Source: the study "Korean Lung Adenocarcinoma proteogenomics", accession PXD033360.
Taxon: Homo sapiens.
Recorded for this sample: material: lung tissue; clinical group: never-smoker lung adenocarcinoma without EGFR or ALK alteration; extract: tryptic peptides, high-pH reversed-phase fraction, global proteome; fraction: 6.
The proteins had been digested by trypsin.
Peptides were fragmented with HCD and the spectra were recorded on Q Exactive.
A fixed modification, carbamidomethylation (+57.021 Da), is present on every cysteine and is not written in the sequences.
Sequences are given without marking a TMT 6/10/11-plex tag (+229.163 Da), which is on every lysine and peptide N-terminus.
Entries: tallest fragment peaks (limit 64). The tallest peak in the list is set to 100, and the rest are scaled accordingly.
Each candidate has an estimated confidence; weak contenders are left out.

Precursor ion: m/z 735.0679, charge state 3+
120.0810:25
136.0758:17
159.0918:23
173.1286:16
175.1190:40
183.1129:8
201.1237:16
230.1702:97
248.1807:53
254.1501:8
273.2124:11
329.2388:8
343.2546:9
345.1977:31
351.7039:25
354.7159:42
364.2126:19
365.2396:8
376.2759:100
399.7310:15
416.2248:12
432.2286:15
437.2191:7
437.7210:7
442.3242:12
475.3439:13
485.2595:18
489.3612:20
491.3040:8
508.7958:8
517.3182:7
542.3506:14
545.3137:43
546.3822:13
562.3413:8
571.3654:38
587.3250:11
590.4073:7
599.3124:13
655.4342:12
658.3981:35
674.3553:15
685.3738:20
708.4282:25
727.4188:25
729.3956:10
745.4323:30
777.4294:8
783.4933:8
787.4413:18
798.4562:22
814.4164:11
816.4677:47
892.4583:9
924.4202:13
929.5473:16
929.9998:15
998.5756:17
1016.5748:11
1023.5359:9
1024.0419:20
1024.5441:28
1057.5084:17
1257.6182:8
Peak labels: [(175.12, "y1 +R"), (351.70, "y6^2"), (416.22, "y7^2 +E"), (930.00, "y17^2"), (345.20, "b1 +D"), (432.23, "b2 +S"), (545.31, "b3 +L"), (658.40, "b4 +L"), (745.43, "b5 +S"), (816.47, "b6 +A"), (929.55, "b7 +L"), (1016.57, "b8 +S"), (485.26, "y4-17"), (685.37, "y6-17"), (814.42, "y7-17"), (1057.51, "y9-17"), (1257.62, "y11-17"), (727.42, "b5-18"), (798.46, "b6-18"), (998.58, "b8-18"), (517.32, "a3"), (729.40, "prec-17^3"), (230.17, "intact tag")]
Peptide: DSLLSALSLNEESLGNRR
ID confidence: 99%
Lower-ranked matches: none in contention
Elemental formula: C89[13C]4H160N27[15N]O33
Error: +0.5 ppm
Cleavages seen: 11 of 17
Protein match: Eukaryotic translation initiation factor 4B (EIF4B, P23588)
Location: 148-165
Neutral mass: 2202.182 Da
Stretches of unproven order: L9-E11, S13-R17